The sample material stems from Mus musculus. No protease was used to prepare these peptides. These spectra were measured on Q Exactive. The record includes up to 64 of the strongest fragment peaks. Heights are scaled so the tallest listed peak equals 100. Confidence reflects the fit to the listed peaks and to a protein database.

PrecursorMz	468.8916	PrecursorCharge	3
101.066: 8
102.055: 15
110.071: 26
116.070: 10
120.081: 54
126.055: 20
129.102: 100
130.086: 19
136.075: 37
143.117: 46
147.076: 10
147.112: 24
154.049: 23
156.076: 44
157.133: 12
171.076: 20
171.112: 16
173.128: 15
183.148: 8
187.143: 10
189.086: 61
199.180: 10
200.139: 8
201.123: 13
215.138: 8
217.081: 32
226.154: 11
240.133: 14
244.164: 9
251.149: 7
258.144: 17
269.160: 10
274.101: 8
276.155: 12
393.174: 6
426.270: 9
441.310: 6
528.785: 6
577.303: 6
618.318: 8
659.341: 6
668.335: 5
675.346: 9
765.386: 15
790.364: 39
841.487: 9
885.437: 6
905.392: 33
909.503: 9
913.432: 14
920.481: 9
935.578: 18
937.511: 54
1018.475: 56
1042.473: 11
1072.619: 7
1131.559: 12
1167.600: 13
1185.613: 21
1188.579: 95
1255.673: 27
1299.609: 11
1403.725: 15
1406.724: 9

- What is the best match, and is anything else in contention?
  {"SEGILDDRNEEK": "very strong, 99%"}

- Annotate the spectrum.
  102.055 [E immonium], 129.102 [y_1-H2O], 130.086 [y_1-NH3], 147.112 [y_1], 189.086 [a_2], 217.081 [b_2], 258.144 [y_2-H2O], 274.101 [b_3], 276.155 [y_2], 790.364 [y_6], 905.392 [y_7], 1018.475 [y_8], 1131.559 [y_9], 1188.579 [y_10], 1299.609 [y_11-H2O]